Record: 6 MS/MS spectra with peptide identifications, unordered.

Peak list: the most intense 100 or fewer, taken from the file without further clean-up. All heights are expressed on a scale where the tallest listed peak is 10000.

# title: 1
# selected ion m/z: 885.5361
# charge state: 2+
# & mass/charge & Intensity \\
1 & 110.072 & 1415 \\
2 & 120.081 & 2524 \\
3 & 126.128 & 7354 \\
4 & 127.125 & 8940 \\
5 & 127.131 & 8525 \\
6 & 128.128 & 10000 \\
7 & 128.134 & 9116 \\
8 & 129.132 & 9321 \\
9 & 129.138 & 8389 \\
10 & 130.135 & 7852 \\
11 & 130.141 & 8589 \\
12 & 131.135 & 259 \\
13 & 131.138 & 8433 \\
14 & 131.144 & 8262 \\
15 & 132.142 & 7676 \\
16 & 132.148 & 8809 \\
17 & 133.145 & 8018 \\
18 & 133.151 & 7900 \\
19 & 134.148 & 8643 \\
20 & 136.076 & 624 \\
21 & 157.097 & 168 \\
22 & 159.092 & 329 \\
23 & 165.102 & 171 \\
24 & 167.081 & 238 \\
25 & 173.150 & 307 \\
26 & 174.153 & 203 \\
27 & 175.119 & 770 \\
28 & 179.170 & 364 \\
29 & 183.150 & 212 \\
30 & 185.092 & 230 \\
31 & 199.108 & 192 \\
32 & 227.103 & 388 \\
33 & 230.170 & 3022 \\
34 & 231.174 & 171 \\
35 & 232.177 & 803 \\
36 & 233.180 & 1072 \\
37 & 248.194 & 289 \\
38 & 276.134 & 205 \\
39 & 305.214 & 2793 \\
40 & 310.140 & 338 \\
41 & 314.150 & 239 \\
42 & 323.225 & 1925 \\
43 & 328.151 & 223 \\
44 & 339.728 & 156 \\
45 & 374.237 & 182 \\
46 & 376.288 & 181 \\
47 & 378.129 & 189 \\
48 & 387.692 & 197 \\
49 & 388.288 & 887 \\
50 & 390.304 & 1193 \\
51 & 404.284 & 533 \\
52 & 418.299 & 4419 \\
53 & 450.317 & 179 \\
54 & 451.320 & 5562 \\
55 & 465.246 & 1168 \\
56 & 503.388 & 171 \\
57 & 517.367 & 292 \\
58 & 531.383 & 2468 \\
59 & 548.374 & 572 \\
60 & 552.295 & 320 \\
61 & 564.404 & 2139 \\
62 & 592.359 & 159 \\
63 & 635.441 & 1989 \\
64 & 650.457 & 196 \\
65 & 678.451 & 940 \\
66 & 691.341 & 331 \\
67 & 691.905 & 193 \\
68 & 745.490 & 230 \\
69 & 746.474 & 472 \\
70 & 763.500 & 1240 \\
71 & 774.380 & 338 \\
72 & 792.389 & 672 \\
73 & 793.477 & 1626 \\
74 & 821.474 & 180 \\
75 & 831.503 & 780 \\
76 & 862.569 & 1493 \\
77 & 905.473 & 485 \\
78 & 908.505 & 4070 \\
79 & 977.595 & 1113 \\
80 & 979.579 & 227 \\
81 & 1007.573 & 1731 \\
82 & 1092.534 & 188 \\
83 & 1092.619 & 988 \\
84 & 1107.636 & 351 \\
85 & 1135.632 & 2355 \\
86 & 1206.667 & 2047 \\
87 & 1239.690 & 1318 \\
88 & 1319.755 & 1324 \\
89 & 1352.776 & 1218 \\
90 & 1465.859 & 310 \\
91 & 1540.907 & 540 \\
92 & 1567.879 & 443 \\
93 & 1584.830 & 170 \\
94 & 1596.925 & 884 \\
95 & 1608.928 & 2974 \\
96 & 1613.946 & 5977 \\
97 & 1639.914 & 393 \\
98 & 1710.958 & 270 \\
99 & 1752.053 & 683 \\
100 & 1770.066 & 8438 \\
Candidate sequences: {"[TMTpro]-LLFN[Deamidated]DVQALK[TMTpro]": 0.99}
Modifications: a TMTpro tag on the N-terminus, deamidation on N4 and a TMTpro tag on K10 | Precursor error: -0.4 ppm | Explained intensity: 85% | Protein: Plectin isoform X1 (LOC103048428, A0A9F3QTW4)
Fragment ions:
y1	451.320
y2	564.404
y3	635.441
y4	763.500
y5	862.569
y6	977.595
y7	1092.619
y8	1239.690
y9	1352.776
b1	418.299
b2	531.383
b3	678.451
b4	793.477
b5	908.505
b6	1007.573
b7	1135.632
b8	1206.667
b9	1319.755
y4-H2O	745.490
y4-NH3	746.474
a1	390.304
a2	503.388
a3	650.457
a6	979.579
a7	1107.636
prec	1770.066
int. FN[Deamidated]D	378.129
imm(F)	120.081
cleaved tag	305.214
reporter ion	126.128
reporter ion	127.125
reporter ion	127.131
reporter ion	128.128
reporter ion	128.134
reporter ion	129.132
reporter ion	129.138
reporter ion	130.135
reporter ion	130.141
reporter ion	131.135
reporter ion	131.138
reporter ion	131.144
reporter ion	132.142
reporter ion	132.148
reporter ion	133.145
reporter ion	133.151
reporter ion	134.148

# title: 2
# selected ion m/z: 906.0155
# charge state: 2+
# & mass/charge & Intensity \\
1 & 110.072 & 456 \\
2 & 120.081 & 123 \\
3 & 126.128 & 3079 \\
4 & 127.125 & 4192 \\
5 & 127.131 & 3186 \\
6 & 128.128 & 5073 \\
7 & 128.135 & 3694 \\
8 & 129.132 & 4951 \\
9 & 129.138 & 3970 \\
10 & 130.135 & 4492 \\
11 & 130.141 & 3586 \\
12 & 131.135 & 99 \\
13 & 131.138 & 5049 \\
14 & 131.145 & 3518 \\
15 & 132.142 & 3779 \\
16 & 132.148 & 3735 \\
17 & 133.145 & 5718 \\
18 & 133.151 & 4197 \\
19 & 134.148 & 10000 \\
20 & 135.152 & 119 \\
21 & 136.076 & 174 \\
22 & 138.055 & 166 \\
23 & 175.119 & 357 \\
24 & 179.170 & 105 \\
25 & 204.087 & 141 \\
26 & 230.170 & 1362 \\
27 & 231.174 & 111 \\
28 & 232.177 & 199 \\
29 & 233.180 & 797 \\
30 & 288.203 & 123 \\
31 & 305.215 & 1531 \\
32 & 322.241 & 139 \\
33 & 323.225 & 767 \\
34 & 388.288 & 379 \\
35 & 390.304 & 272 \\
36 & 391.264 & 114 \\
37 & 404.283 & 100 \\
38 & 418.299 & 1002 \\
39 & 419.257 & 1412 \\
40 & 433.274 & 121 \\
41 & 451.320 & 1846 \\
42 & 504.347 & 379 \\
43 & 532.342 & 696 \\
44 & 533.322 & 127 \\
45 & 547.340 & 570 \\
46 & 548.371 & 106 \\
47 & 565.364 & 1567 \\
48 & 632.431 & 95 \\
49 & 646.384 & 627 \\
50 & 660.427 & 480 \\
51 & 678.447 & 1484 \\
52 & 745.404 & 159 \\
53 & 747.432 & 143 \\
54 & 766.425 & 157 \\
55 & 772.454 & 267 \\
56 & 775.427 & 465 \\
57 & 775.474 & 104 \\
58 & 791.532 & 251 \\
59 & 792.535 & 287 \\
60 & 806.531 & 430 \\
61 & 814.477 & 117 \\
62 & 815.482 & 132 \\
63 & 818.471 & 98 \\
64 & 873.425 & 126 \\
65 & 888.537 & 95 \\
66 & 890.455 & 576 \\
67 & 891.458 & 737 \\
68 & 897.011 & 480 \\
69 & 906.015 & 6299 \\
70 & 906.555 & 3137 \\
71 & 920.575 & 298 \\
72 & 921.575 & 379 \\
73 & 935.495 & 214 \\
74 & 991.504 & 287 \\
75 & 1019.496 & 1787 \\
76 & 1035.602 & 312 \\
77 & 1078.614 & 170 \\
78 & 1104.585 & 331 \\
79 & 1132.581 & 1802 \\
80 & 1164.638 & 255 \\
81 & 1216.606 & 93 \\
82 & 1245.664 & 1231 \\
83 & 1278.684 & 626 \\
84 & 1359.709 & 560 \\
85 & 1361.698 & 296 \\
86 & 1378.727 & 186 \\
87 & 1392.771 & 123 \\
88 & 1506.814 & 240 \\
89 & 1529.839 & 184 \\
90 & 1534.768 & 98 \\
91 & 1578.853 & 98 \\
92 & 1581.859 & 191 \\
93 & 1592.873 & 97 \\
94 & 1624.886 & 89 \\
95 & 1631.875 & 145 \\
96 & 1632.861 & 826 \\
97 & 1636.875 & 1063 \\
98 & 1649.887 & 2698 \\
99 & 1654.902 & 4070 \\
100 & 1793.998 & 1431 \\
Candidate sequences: {"[TMTpro]-NINEDEILNK[TMTpro] with an M+1 precursor": 0.99}
Modifications: a TMTpro tag on the N-terminus and a TMTpro tag on K10 | Explained intensity: 74% | Protein: Tropomodulin-2 (LOC103054706, A0A9F2N2I6)
Fragment ions:
y1	451.320
y2	565.364
y3	678.447
y4	791.532
y5	920.575
y6	1035.602
y7	1164.638
y8	1278.684
b1	419.257
b2	532.342
b3	646.384
b4	775.427
b5	890.455
b6	1019.496
b7	1132.581
b8	1245.664
b9	1359.709
b5-NH3	873.425
a1	391.264
a2	504.347
a4	747.432
a6	991.504
a7	1104.585
cleaved tag	305.215
reporter ion	126.128
reporter ion	127.125
reporter ion	127.131
reporter ion	128.128
reporter ion	128.135
reporter ion	129.132
reporter ion	129.138
reporter ion	130.135
reporter ion	130.141
reporter ion	131.135
reporter ion	131.138
reporter ion	131.145
reporter ion	132.142
reporter ion	132.148
reporter ion	133.145
reporter ion	133.151
reporter ion	134.148
reporter ion	135.152
y4 isotope	792.535
b5 isotope	891.458
y5 isotope	921.575

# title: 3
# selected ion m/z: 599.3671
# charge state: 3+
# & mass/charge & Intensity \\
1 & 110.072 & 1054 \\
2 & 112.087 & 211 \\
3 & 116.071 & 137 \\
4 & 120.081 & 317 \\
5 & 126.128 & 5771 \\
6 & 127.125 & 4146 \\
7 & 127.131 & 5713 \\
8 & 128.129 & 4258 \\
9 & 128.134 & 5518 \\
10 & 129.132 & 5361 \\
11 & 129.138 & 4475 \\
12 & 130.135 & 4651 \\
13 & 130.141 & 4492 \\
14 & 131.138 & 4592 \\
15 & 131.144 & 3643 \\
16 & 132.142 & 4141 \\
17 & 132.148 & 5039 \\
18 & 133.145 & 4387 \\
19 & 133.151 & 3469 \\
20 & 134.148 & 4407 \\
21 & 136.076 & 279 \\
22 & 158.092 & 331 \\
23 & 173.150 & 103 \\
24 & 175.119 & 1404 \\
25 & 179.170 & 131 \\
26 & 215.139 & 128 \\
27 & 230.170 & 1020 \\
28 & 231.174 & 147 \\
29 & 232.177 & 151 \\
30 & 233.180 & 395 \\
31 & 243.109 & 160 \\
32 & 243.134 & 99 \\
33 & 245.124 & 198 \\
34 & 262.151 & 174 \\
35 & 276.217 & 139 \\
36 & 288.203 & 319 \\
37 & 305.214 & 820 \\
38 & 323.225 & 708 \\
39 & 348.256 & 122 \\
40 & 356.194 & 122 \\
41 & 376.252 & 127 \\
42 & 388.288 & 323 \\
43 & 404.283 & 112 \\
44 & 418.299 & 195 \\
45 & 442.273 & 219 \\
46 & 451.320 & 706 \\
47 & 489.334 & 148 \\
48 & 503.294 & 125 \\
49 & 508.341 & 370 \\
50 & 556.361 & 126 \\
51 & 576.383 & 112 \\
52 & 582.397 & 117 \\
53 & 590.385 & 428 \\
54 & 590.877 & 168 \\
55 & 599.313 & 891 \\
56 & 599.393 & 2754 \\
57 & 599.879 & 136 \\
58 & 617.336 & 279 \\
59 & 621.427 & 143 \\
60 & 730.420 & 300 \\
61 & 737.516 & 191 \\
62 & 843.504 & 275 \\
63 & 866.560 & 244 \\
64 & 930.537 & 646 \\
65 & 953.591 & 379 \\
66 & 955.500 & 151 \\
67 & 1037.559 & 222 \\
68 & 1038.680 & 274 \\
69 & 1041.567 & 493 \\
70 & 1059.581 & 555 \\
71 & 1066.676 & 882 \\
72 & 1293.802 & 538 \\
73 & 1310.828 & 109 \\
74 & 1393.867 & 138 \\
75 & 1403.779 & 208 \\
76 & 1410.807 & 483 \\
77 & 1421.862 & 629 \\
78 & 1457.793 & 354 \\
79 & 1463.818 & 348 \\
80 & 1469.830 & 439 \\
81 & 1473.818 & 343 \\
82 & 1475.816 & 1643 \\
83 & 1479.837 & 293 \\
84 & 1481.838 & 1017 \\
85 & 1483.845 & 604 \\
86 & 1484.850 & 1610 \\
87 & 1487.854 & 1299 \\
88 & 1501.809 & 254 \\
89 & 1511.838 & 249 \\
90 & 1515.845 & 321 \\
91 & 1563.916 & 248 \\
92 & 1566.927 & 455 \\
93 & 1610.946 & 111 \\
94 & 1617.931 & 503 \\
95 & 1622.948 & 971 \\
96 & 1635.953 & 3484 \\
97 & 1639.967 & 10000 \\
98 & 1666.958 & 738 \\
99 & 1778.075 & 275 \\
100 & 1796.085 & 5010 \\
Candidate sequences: {"[TMTpro]-K[TMTpro]ESLINQLSR": 0.99}
Modifications: a TMTpro tag on the N-terminus and a TMTpro tag on K1 | Precursor error: -1.0 ppm | Explained intensity: 69%
Fragment ions:
y1	175.119
y2	262.151
y4	503.294
y5	617.336
y6	730.420
y7	843.504
y8	930.537
y9	1059.581
b1	737.516
b2	866.560
b3	953.591
b4	1066.676
b5++	590.385
b6	1293.802
b7	1421.862
y1-NH3	158.092
y2-NH3	245.124
y9-H2O	1041.567
a4	1038.680
a7	1393.867
prec	1796.085
imm(R-NH3)	112.087
cleaved tag	305.214
reporter ion	126.128
reporter ion	127.125
reporter ion	127.131
reporter ion	128.129
reporter ion	128.134
reporter ion	129.132
reporter ion	129.138
reporter ion	130.135
reporter ion	130.141
reporter ion	131.138
reporter ion	131.144
reporter ion	132.142
reporter ion	132.148
reporter ion	133.145
reporter ion	133.151
reporter ion	134.148

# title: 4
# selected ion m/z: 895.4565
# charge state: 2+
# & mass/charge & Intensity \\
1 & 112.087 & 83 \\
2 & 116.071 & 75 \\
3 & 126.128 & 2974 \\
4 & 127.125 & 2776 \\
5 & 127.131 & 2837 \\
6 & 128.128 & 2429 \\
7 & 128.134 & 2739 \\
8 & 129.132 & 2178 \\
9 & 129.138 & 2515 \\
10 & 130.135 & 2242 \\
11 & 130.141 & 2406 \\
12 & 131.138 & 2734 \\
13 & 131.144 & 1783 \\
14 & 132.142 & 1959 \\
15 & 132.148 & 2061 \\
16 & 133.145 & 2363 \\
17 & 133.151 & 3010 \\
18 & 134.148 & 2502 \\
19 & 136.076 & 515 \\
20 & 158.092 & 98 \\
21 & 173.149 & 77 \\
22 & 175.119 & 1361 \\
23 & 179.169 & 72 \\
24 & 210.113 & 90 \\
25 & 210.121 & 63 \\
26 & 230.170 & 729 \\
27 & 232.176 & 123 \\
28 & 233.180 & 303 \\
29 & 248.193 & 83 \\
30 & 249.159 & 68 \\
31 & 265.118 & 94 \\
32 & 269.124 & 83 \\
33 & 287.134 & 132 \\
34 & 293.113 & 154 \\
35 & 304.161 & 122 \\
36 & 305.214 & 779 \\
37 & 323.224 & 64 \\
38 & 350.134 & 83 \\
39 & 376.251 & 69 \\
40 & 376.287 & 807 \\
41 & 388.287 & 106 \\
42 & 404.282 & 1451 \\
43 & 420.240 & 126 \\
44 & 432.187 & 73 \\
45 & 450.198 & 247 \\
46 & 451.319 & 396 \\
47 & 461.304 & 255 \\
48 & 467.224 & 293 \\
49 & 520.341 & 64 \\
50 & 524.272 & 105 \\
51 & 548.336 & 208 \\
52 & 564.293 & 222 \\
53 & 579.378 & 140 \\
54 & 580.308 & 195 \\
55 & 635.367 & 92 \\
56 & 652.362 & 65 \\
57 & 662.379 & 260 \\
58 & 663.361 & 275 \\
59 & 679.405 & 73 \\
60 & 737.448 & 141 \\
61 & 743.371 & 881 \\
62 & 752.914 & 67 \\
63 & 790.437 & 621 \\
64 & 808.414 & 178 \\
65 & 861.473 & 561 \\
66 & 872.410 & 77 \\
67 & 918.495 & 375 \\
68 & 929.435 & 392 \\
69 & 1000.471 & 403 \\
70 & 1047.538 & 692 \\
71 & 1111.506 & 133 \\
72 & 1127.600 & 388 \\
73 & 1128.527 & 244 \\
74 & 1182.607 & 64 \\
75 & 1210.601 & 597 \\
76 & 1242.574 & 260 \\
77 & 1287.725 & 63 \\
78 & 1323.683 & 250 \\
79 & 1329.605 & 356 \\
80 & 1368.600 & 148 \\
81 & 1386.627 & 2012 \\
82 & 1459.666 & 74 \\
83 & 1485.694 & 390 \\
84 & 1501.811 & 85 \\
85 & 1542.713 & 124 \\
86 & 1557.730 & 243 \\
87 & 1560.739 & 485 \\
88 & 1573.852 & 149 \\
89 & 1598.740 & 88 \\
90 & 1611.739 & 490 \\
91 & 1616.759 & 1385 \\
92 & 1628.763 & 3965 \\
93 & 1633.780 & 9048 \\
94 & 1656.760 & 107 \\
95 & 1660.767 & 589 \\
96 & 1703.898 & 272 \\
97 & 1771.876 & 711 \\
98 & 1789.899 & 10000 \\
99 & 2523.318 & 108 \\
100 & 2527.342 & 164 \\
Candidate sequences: {"[TMTpro]-VGSNQAGEYIYER": 0.99}
Modifications: a TMTpro tag on the N-terminus | Precursor error: +1.0 ppm | Explained intensity: 73% | Protein: Methylmalonate-semialdehyde/malonate-semialdehyde dehydrogenase [acylating], mitochondrial (ALDH6A1, A0A9F3VZN7)
Fragment ions:
y1	175.119
y2	304.161
y3	467.224
y4	580.308
y5	743.371
y6	872.410
y7	929.435
y8	1000.471
y9	1128.527
y10	1242.574
y11	1329.605
y12	1386.627
b1	404.282
b2	461.304
b3	548.336
b4	662.379
b5	790.437
b6	861.473
b7	918.495
b8	1047.538
b9	1210.601
b10	1323.683
y1-NH3	158.092
y2-NH3	287.134
y3-NH3	450.198
y9-NH3	1111.506
a1	376.287
a3	520.341
a9	1182.607
prec	1789.899
int. GEY	350.134
imm(R-NH3)	112.087
imm(Y)	136.076
cleaved tag	305.214
reporter ion	126.128
reporter ion	127.125
reporter ion	127.131
reporter ion	128.128
reporter ion	128.134
reporter ion	129.132
reporter ion	129.138
reporter ion	130.135
reporter ion	130.141
reporter ion	131.138
reporter ion	131.144
reporter ion	132.142
reporter ion	132.148
reporter ion	133.145
reporter ion	133.151
reporter ion	134.148

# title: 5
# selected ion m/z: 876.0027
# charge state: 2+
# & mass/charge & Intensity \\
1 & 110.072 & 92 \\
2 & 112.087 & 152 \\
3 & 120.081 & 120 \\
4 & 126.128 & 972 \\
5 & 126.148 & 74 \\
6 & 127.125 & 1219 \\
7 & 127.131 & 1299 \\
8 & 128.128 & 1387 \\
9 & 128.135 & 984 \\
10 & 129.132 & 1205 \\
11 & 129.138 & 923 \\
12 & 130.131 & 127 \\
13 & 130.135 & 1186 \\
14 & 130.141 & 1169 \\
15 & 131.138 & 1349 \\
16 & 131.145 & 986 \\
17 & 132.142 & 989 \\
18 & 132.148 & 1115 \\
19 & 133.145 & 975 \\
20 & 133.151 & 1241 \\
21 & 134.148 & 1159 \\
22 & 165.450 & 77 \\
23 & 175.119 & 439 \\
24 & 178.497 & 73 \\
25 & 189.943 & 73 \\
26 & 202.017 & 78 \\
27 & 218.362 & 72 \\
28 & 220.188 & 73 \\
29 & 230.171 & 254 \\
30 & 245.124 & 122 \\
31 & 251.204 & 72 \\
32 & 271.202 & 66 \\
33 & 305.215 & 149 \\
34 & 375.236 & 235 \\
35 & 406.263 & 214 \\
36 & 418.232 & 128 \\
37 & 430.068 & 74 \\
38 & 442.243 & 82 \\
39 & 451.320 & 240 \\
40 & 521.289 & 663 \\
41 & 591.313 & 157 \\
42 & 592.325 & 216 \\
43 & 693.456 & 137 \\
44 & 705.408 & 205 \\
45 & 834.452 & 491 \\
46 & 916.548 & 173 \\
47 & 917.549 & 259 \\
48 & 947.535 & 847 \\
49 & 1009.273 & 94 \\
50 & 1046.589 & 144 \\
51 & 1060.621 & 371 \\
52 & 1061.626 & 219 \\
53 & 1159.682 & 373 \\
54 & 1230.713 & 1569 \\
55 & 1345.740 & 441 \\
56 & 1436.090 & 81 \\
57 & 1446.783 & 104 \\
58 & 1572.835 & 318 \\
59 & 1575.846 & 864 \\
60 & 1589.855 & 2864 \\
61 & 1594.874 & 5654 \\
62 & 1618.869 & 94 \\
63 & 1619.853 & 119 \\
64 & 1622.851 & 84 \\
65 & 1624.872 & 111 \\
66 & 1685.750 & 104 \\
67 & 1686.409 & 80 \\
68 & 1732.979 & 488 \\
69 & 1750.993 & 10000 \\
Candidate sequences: {"[TMTpro]-TDALELLVSELSR with an M+1 precursor": 0.99}
Modifications: a TMTpro tag on the N-terminus | Explained intensity: 49% | Protein: Golgin subfamily B member 1-like (LOC103068168, A0A9F5J1U6)
Fragment ions:
y1	175.119
y3	375.236
y5	591.313
y8	916.548
b1	406.263
b2	521.289
b3	592.325
b4	705.408
b5	834.452
b6	947.535
b7	1060.621
b8	1159.682
y2-NH3	245.124
imm(R-NH3)	112.087
cleaved tag	305.215
reporter ion	126.128
reporter ion	127.125
reporter ion	127.131
reporter ion	128.128
reporter ion	128.135
reporter ion	129.132
reporter ion	129.138
reporter ion	130.131
reporter ion	130.135
reporter ion	130.141
reporter ion	131.138
reporter ion	131.145
reporter ion	132.142
reporter ion	132.148
reporter ion	133.145
reporter ion	133.151
reporter ion	134.148
y8 isotope	917.549
b7 isotope	1061.626

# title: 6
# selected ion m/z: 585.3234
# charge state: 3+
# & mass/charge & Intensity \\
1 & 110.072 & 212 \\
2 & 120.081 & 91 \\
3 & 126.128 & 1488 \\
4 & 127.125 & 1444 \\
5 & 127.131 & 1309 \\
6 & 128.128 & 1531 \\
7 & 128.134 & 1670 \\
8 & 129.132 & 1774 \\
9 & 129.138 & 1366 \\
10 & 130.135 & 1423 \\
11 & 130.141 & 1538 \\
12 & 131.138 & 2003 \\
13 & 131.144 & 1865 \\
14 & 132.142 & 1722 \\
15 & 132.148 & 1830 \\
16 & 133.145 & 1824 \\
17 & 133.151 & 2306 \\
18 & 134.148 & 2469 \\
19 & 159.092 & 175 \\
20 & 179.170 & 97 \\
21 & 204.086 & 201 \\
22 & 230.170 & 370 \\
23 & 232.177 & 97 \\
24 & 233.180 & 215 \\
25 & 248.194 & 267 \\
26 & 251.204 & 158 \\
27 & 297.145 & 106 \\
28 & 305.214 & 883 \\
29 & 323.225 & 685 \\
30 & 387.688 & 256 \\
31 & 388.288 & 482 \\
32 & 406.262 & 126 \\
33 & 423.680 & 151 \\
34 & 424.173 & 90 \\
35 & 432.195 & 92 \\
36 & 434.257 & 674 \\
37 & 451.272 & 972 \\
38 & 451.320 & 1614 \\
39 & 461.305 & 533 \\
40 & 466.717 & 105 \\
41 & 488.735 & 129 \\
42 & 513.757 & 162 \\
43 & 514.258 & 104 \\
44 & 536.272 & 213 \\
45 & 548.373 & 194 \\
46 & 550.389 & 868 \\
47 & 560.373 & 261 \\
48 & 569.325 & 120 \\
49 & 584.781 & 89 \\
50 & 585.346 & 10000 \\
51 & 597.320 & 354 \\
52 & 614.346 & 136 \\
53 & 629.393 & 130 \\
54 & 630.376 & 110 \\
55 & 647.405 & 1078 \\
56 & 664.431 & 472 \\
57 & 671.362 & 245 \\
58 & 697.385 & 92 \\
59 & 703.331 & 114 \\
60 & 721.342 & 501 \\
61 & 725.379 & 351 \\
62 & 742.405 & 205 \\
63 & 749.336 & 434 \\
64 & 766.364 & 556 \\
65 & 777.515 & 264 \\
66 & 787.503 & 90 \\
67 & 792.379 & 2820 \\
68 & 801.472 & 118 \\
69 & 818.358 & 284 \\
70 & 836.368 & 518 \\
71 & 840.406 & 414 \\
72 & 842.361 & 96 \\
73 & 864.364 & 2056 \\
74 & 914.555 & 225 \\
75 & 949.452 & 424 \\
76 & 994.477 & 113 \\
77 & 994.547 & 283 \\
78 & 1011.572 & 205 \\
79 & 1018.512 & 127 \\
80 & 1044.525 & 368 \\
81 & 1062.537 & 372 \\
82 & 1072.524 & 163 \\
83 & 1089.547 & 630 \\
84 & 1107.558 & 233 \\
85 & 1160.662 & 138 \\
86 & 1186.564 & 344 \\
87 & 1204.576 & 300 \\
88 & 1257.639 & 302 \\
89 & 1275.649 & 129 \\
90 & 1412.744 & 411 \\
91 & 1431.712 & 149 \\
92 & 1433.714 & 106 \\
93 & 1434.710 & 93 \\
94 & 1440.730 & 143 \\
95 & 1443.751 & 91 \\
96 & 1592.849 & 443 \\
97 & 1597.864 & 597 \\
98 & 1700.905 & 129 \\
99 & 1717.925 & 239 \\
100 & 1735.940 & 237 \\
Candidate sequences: {"[TMTpro]-EYQDLLNVK[TMTpro] and an aluminium ion in place of three protons (+23.958 Da), position not fixed by the fragments": 0.90}
Fragment ions:
y1	451.320
y2	550.389
y3	664.431
y4	777.515
b1	434.257
b2	597.320
b3	725.379
b4	864.364
b7	1204.576
y3-NH3	647.405
y6-H2O	1011.572
b6-H2O	1072.524
b7-H2O	1186.564
a1	406.262
a2	569.325
a3	697.385
a4	836.368
cleaved tag	305.214
reporter ion	126.128
reporter ion	127.125
reporter ion	127.131
reporter ion	128.128
reporter ion	128.134
reporter ion	129.132
reporter ion	129.138
reporter ion	130.135
reporter ion	130.141
reporter ion	131.138
reporter ion	131.144
reporter ion	132.142
reporter ion	132.148
reporter ion	133.145
reporter ion	133.151
reporter ion	134.148

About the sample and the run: Sampled organism(s): Python bivittatus. The study asks how post-prandial cardiac hypertrophy in Burmese pythons regresses during fasting after a meal. Python ventricular tissue from several feeding timepoints (2 pythons per timepoint, 2 preparations per ventricle) was profiled by TMT-based proteomics alongside transcriptomics, and FoxO1 function was tested in cultured cardiomyocytes treated with post-fed python plasma. Proteolysis: trypsin. Data were collected on Q Exactive HF-X. Multiply charged fragments may be listed at their singly charged m/z, since the data were charge-deconvoluted.